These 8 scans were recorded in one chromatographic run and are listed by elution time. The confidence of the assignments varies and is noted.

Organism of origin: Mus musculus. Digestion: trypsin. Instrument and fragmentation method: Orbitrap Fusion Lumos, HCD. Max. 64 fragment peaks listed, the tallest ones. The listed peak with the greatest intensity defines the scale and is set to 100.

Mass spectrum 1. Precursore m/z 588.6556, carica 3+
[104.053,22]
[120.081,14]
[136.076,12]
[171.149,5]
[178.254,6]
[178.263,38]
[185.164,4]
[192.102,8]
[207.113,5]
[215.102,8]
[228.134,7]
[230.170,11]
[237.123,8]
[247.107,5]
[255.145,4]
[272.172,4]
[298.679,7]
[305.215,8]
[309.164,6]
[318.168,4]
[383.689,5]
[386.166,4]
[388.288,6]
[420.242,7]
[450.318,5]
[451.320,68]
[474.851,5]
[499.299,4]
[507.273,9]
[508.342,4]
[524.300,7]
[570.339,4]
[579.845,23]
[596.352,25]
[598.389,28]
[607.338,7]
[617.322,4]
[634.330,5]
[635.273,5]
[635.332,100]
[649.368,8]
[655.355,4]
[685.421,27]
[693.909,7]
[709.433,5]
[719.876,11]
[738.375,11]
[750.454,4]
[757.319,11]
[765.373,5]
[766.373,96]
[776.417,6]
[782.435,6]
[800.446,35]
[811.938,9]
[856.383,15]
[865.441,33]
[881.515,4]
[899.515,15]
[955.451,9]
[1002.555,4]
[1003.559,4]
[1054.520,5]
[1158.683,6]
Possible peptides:
  (tmtpro)-DSQMVVDSFK(tmtpro), 99%
Fragment matches:
[104.053,22] (imm M)
[120.081,14] (imm F)
[136.076,12] (?)
[171.149,5] (?)
[178.254,6] (?)
[178.263,38] (?)
[185.164,4] (?)
[192.102,8] (?)
[207.113,5] (?)
[215.102,8] (int(VD))
[228.134,7] (?)
[230.170,11] (?)
[237.123,8] (?)
[247.107,5] (?)
[255.145,4] (?)
[272.172,4] (?)
[298.679,7] (?)
[305.215,8] (whole tag)
[309.164,6] (?)
[318.168,4] (?)
[383.689,5] (?)
[386.166,4] (?)
[388.288,6] (?)
[420.242,7] (b1)
[450.318,5] (?)
[451.320,68] (y1)
[474.851,5] (?)
[499.299,4] (?)
[507.273,9] (b2)
[508.342,4] (?)
[524.300,7] (?)
[570.339,4] (?)
[579.845,23] (?)
[596.352,25] (?)
[598.389,28] (y2)
[607.338,7] (a3)
[617.322,4] (b3-H2O)
[634.330,5] (?)
[635.273,5] (?)
[635.332,100] (b3)
[649.368,8] (?)
[655.355,4] (?)
[685.421,27] (y3)
[693.909,7] (?)
[709.433,5] (?)
[719.876,11] (?)
[738.375,11] (a4)
[750.454,4] (?)
[757.319,11] (?)
[765.373,5] (?)
[766.373,96] (b4)
[776.417,6] (?)
[782.435,6] (y4-H2O)
[800.446,35] (y4)
[811.938,9] (?)
[856.383,15] (?)
[865.441,33] (b5)
[881.515,4] (?)
[899.515,15] (y5)
[955.451,9] (?)
[1002.555,4] (?)
[1003.559,4] (?)
[1054.520,5] (?)
[1158.683,6] (?)

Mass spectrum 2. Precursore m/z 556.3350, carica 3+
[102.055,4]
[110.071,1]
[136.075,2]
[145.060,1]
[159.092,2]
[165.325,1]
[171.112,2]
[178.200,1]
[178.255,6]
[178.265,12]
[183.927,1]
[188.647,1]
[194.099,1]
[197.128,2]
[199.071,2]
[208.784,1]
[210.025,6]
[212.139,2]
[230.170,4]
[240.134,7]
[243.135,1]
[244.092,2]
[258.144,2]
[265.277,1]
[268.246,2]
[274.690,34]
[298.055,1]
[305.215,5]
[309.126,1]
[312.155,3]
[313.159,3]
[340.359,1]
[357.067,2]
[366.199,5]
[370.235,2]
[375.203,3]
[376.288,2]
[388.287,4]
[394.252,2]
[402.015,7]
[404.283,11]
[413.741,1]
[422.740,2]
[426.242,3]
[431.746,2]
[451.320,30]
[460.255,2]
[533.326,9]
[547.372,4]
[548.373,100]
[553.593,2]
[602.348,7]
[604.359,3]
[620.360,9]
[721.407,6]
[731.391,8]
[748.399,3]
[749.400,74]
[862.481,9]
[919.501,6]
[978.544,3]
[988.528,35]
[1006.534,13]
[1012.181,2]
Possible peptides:
  (tmtpro)-VESELGSLPK(tmtpro), 99%
Fragment matches:
[102.055,4] (imm E)
[110.071,1] (?)
[136.075,2] (?)
[145.060,1] (int(GS))
[159.092,2] (?)
[165.325,1] (?)
[171.112,2] (int(LG))
[178.200,1] (?)
[178.255,6] (?)
[178.265,12] (?)
[183.927,1] (?)
[188.647,1] (?)
[194.099,1] (?)
[197.128,2] (?)
[199.071,2] (?)
[208.784,1] (?)
[210.025,6] (?)
[212.139,2] (?)
[230.170,4] (?)
[240.134,7] (int(LGS-H2O))
[243.135,1] (int(EL))
[244.092,2] (?)
[258.144,2] (int(LGS))
[265.277,1] (?)
[268.246,2] (?)
[274.690,34] (y2++)
[298.055,1] (?)
[305.215,5] (whole tag)
[309.126,1] (?)
[312.155,3] (?)
[313.159,3] (?)
[340.359,1] (?)
[357.067,2] (?)
[366.199,5] (?)
[370.235,2] (?)
[375.203,3] (?)
[376.288,2] (a1)
[388.287,4] (?)
[394.252,2] (y5-H2O++)
[402.015,7] (?)
[404.283,11] (b1)
[413.741,1] (?)
[422.740,2] (?)
[426.242,3] (?)
[431.746,2] (?)
[451.320,30] (y1)
[460.255,2] (?)
[533.326,9] (b2)
[547.372,4] (?)
[548.373,100] (y2)
[553.593,2] (?)
[602.348,7] (b3-H2O)
[604.359,3] (?)
[620.360,9] (b3)
[721.407,6] (a4)
[731.391,8] (b4-H2O)
[748.399,3] (?)
[749.400,74] (b4)
[862.481,9] (b5)
[919.501,6] (b6)
[978.544,3] (a7)
[988.528,35] (b7-H2O)
[1006.534,13] (b7)
[1012.181,2] (?)

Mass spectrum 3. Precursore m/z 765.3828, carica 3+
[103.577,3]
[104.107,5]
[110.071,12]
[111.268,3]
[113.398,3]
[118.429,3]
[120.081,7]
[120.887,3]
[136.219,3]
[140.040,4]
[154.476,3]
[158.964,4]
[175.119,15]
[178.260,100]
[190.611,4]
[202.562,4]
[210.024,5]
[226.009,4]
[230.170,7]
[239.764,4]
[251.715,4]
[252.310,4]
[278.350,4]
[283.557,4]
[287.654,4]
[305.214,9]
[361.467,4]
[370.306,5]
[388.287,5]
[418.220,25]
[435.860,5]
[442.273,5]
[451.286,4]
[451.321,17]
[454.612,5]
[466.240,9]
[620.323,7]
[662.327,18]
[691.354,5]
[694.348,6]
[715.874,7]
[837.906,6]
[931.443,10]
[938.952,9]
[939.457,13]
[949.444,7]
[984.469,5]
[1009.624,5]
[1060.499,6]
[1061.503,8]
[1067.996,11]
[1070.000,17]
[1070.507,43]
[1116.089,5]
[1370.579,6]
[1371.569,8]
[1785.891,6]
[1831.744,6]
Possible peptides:
  (tmtpro)-EGEAEELATELREDGWR, 90%
Fragment matches:
[103.577,3] (?)
[104.107,5] (?)
[110.071,12] (?)
[111.268,3] (?)
[113.398,3] (?)
[118.429,3] (?)
[120.081,7] (?)
[120.887,3] (?)
[136.219,3] (?)
[140.040,4] (?)
[154.476,3] (?)
[158.964,4] (?)
[175.119,15] (y1)
[178.260,100] (?)
[190.611,4] (?)
[202.562,4] (?)
[210.024,5] (?)
[226.009,4] (?)
[230.170,7] (?)
[239.764,4] (?)
[251.715,4] (?)
[252.310,4] (?)
[278.350,4] (?)
[283.557,4] (?)
[287.654,4] (?)
[305.214,9] (whole tag)
[361.467,4] (?)
[370.306,5] (?)
[388.287,5] (?)
[418.220,25] (y3)
[435.860,5] (?)
[442.273,5] (?)
[451.286,4] (?)
[451.321,17] (?)
[454.612,5] (?)
[466.240,9] (y7++)
[620.323,7] (b3)
[662.327,18] (?)
[691.354,5] (b4)
[694.348,6] (?)
[715.874,7] (?)
[837.906,6] (y14++)
[931.443,10] (b6-H2O)
[938.952,9] (b14++)
[939.457,13] (b14++ iso1)
[949.444,7] (b6)
[984.469,5] (?)
[1009.624,5] (?)
[1060.499,6] (y8)
[1061.503,8] (y8 iso1)
[1067.996,11] (?)
[1070.000,17] (?)
[1070.507,43] (?)
[1116.089,5] (?)
[1370.579,6] (?)
[1371.569,8] (?)
[1785.891,6] (?)
[1831.744,6] (?)

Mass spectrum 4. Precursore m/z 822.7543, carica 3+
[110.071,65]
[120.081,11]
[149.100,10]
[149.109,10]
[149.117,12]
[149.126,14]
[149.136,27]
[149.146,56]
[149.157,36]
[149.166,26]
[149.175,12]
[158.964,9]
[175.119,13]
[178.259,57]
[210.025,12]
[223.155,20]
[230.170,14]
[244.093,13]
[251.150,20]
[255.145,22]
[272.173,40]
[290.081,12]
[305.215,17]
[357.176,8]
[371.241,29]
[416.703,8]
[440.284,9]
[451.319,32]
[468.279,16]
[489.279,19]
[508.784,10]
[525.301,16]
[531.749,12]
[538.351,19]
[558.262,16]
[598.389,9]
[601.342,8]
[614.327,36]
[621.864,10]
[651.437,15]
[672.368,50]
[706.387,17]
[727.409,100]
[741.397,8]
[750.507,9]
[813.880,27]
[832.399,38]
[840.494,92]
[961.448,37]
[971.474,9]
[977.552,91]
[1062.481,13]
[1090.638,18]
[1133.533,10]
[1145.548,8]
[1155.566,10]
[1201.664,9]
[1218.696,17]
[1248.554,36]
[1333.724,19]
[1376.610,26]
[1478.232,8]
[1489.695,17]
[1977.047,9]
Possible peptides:
  (tmtpro)-YGFC(cam)ETADQLHILNEVPR, 99%
Fragment matches:
[110.071,65] (imm H)
[120.081,11] (imm F)
[149.100,10] (?)
[149.109,10] (?)
[149.117,12] (?)
[149.126,14] (?)
[149.136,27] (?)
[149.146,56] (?)
[149.157,36] (?)
[149.166,26] (?)
[149.175,12] (?)
[158.964,9] (?)
[175.119,13] (y1)
[178.259,57] (?)
[210.025,12] (?)
[223.155,20] (int(LH-CO))
[230.170,14] (?)
[244.093,13] (int(DQ))
[251.150,20] (int(LH))
[255.145,22] (y2-NH3)
[272.173,40] (y2)
[290.081,12] (int(C(cam)E))
[305.215,17] (whole tag)
[357.176,8] (int(DQL))
[371.241,29] (y3)
[416.703,8] (?)
[440.284,9] (a1)
[451.319,32] (?)
[468.279,16] (b1)
[489.279,19] (y8++)
[508.784,10] (?)
[525.301,16] (b2)
[531.749,12] (?)
[538.351,19] (?)
[558.262,16] (?)
[598.389,9] (?)
[601.342,8] (y10-NH3++)
[614.327,36] (y5)
[621.864,10] (?)
[651.437,15] (?)
[672.368,50] (b3)
[706.387,17] (?)
[727.409,100] (y6)
[741.397,8] (?)
[750.507,9] (?)
[813.880,27] (b11++)
[832.399,38] (b4)
[840.494,92] (y7)
[961.448,37] (b5)
[971.474,9] (y16++)
[977.552,91] (y8)
[1062.481,13] (b6)
[1090.638,18] (y9)
[1133.533,10] (b7)
[1145.548,8] (?)
[1155.566,10] (?)
[1201.664,9] (y10-NH3)
[1218.696,17] (y10)
[1248.554,36] (b8)
[1333.724,19] (y11)
[1376.610,26] (b9)
[1478.232,8] (?)
[1489.695,17] (b10)
[1977.047,9] (?)

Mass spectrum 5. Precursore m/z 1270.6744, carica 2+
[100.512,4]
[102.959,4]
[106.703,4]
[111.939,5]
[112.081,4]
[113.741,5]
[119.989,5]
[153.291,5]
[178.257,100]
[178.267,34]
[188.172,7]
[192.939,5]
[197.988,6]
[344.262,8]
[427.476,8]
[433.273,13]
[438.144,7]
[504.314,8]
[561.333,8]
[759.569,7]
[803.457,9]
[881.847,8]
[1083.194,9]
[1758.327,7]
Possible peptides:
  (tmtpro)-QAGIEPGPDTYLALLNAHAER, 60%
  other, 40%
Fragment matches:
[100.512,4] (?)
[102.959,4] (?)
[106.703,4] (?)
[111.939,5] (?)
[112.081,4] (?)
[113.741,5] (?)
[119.989,5] (?)
[153.291,5] (?)
[178.257,100] (?)
[178.267,34] (?)
[188.172,7] (?)
[192.939,5] (?)
[197.988,6] (?)
[344.262,8] (?)
[427.476,8] (?)
[433.273,13] (b1)
[438.144,7] (?)
[504.314,8] (b2)
[561.333,8] (b3)
[759.569,7] (?)
[803.457,9] (b5)
[881.847,8] (?)
[1083.194,9] (?)
[1758.327,7] (?)

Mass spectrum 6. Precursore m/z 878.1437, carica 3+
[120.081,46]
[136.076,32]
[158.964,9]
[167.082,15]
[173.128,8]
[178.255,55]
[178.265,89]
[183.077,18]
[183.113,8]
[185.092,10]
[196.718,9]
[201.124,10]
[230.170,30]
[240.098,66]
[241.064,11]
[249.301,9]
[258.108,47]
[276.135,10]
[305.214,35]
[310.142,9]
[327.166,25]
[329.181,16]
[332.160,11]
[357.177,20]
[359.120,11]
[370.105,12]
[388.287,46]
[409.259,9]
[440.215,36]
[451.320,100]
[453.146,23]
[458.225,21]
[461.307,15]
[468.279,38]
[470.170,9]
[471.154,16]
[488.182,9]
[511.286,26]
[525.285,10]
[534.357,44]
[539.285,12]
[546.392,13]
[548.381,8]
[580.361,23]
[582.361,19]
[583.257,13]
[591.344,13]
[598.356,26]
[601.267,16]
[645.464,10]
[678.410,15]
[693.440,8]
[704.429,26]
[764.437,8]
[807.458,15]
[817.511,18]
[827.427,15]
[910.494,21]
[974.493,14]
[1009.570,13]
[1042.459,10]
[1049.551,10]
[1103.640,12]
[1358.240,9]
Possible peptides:
  (ac)-ASGVTVNDEVIK(tmtpro)VFNDM(ox)K(tmtpro), 90%
Fragment matches:
[120.081,46] (imm F)
[136.076,32] (?)
[158.964,9] (?)
[167.082,15] (?)
[173.128,8] (?)
[178.255,55] (?)
[178.265,89] (?)
[183.077,18] (b2-H2O)
[183.113,8] (?)
[185.092,10] (?)
[196.718,9] (?)
[201.124,10] (?)
[230.170,30] (?)
[240.098,66] (b3-H2O)
[241.064,11] (?)
[249.301,9] (?)
[258.108,47] (b3)
[276.135,10] (?)
[305.214,35] (whole tag)
[310.142,9] (?)
[327.166,25] (?)
[329.181,16] (a4)
[332.160,11] (?)
[357.177,20] (b4)
[359.120,11] (int(NDE))
[370.105,12] (?)
[388.287,46] (?)
[409.259,9] (?)
[440.215,36] (b5-H2O)
[451.320,100] (y1)
[453.146,23] (?)
[458.225,21] (b5)
[461.307,15] (?)
[468.279,38] (?)
[470.170,9] (?)
[471.154,16] (?)
[488.182,9] (?)
[511.286,26] (?)
[525.285,10] (?)
[534.357,44] (y2-CH4SO)
[539.285,12] (b6-H2O)
[546.392,13] (?)
[548.381,8] (?)
[580.361,23] (?)
[582.361,19] (?)
[583.257,13] (?)
[591.344,13] (?)
[598.356,26] (y2)
[601.267,16] (?)
[645.464,10] (int(VIK(tmtpro)))
[678.410,15] (?)
[693.440,8] (?)
[704.429,26] (?)
[764.437,8] (?)
[807.458,15] (?)
[817.511,18] (?)
[827.427,15] (y4)
[910.494,21] (y5-CH4SO)
[974.493,14] (y5)
[1009.570,13] (y6-CH4SO)
[1042.459,10] (?)
[1049.551,10] (?)
[1103.640,12] (?)
[1358.240,9] (?)

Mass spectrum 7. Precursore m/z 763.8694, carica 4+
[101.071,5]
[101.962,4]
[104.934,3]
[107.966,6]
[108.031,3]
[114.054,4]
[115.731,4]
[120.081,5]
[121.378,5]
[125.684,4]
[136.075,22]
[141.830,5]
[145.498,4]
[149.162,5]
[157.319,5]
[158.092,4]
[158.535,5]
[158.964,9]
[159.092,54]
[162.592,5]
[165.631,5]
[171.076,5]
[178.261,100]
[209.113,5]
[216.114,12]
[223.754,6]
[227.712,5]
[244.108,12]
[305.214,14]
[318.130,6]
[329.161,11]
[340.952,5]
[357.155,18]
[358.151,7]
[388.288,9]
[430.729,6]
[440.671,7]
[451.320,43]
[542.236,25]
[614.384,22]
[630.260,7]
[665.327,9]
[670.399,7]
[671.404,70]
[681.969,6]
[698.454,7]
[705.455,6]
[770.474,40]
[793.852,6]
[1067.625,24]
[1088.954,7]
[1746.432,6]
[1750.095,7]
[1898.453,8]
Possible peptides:
  (ac)-AGWNAYIDSLM(ox)ADGTC(cam)QDAAIVGYK(tmtpro), 90%
Fragment matches:
[101.071,5] (imm Q)
[101.962,4] (?)
[104.934,3] (?)
[107.966,6] (?)
[108.031,3] (?)
[114.054,4] (b1)
[115.731,4] (?)
[120.081,5] (?)
[121.378,5] (?)
[125.684,4] (?)
[136.075,22] (imm Y)
[141.830,5] (?)
[145.498,4] (?)
[149.162,5] (?)
[157.319,5] (?)
[158.092,4] (?)
[158.535,5] (?)
[158.964,9] (?)
[159.092,54] (imm W)
[162.592,5] (?)
[165.631,5] (?)
[171.076,5] (b2)
[178.261,100] (?)
[209.113,5] (?)
[216.114,12] (int(GW-CO))
[223.754,6] (?)
[227.712,5] (?)
[244.108,12] (int(GW))
[305.214,14] (whole tag)
[318.130,6] (?)
[329.161,11] (a3)
[340.952,5] (?)
[357.155,18] (b3)
[358.151,7] (int(GWN))
[388.288,9] (?)
[430.729,6] (?)
[440.671,7] (?)
[451.320,43] (y1)
[542.236,25] (b5)
[614.384,22] (y2)
[630.260,7] (?)
[665.327,9] (?)
[670.399,7] (?)
[671.404,70] (y3)
[681.969,6] (?)
[698.454,7] (?)
[705.455,6] (?)
[770.474,40] (y4)
[793.852,6] (?)
[1067.625,24] (?)
[1088.954,7] (?)
[1746.432,6] (?)
[1750.095,7] (?)
[1898.453,8] (?)

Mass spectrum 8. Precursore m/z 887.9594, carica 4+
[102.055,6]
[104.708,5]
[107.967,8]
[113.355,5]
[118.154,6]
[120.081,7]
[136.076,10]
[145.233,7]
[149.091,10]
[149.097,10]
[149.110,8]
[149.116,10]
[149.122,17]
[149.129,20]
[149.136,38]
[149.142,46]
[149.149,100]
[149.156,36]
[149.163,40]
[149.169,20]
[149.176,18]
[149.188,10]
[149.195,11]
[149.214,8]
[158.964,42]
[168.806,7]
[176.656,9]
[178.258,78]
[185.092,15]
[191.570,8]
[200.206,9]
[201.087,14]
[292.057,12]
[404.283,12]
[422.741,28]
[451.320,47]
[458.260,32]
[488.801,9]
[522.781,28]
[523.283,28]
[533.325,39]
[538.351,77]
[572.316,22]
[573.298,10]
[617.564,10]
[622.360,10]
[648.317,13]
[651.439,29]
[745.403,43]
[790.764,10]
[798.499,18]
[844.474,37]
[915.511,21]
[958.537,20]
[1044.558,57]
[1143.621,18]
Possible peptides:
  (tmtpro)-VEPDVAEVVGYQWLSPSEATEC(cam)FLSK(tmtpro), 90%
Fragment matches:
[102.055,6] (imm E)
[104.708,5] (?)
[107.967,8] (?)
[113.355,5] (?)
[118.154,6] (?)
[120.081,7] (imm F)
[136.076,10] (imm Y)
[145.233,7] (?)
[149.091,10] (?)
[149.097,10] (?)
[149.110,8] (?)
[149.116,10] (?)
[149.122,17] (?)
[149.129,20] (?)
[149.136,38] (?)
[149.142,46] (?)
[149.149,100] (?)
[149.156,36] (?)
[149.163,40] (?)
[149.169,20] (?)
[149.176,18] (?)
[149.188,10] (?)
[149.195,11] (?)
[149.214,8] (?)
[158.964,42] (?)
[168.806,7] (?)
[176.656,9] (?)
[178.258,78] (?)
[185.092,15] (?)
[191.570,8] (?)
[200.206,9] (?)
[201.087,14] (?)
[292.057,12] (?)
[404.283,12] (b1)
[422.741,28] (?)
[451.320,47] (y1)
[458.260,32] (?)
[488.801,9] (?)
[522.781,28] (?)
[523.283,28] (?)
[533.325,39] (b2)
[538.351,77] (y2)
[572.316,22] (?)
[573.298,10] (?)
[617.564,10] (?)
[622.360,10] (?)
[648.317,13] (?)
[651.439,29] (y3)
[745.403,43] (b4)
[790.764,10] (?)
[798.499,18] (y4)
[844.474,37] (b5)
[915.511,21] (b6)
[958.537,20] (y5)
[1044.558,57] (b7)
[1143.621,18] (b8)